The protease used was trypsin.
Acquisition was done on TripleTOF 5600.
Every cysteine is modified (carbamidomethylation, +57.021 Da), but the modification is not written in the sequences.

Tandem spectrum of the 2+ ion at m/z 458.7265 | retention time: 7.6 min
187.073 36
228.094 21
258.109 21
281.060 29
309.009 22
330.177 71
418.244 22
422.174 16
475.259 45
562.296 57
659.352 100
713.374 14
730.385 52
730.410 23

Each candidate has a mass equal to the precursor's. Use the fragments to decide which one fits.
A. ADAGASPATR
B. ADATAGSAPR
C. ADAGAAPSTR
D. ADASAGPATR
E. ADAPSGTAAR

Option E, ADAPSGTAAR. How many b and y ions match? 5 for A, 5 for B, 5 for C, 5 for D and 8 for E.

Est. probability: 0.99
Fragment assignments:
* 418.244 = y4
* 475.259 = y5
* 562.296 = y6
* 659.352 = y7
* 330.177 = y7++
* 730.385 = y8
* 187.073 = b2
* 258.109 = b3